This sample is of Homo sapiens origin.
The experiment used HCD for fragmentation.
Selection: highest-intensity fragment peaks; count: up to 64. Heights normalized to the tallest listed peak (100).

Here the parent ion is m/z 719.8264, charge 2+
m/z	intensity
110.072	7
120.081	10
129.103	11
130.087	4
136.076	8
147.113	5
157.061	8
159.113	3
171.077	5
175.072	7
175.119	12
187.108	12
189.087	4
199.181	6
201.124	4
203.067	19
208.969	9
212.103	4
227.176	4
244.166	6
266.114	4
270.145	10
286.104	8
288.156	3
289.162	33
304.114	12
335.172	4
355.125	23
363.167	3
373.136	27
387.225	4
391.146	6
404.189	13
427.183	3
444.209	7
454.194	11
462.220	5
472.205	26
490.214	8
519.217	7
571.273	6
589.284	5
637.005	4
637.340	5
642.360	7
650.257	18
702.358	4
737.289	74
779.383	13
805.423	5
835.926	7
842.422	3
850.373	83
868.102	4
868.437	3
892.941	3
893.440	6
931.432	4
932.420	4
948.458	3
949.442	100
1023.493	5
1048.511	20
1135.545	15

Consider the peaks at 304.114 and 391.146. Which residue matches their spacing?
A gap of 87.032 fits serine (S), residue mass 87.032.

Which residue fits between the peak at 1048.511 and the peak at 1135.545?
The step is 87.034; serine (S) has residue mass 87.032 and matches it.

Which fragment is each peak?
| m/z | ion |
|---|---|
| 175.119 | y1 +R |
| 289.162 | y2 +N |
| 404.189 | y3 +N[Deamidated] |
| 519.217 | y4 +D |
| 650.257 | y5 +M |
| 737.289 | y6 +S |
| 850.373 | y7 +L |
| 949.442 | y8 +V |
| 1048.511 | y9 +V |
| 1135.545 | y10 +S |
| 203.067 | b2 +SD |
| 304.114 | b3 +T |
| 391.146 | b4 +S |
| 490.214 | b5 +V |
| 589.284 | b6 +V |
| 931.432 | y8-H2O |
| 932.420 | y8-NH3 |
| 286.104 | b3-H2O |
| 373.136 | b4-H2O |
| 472.205 | b5-H2O |
| 571.273 | b6-H2O |
| 175.072 | a2 |
| 462.220 | a5 |
| 159.113 | int. SV-CO |
| 171.077 | int. TS-H2O |
| 187.108 | int. SV |
| 189.087 | int. TS |
| 201.124 | int. LS |
| 270.145 | int. TSV-H2O |
| 288.156 | int. TSV |
| 387.225 | int. TSVV |

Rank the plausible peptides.
SDTSVVLSMDN[Deamidated]NR (prob. 95%)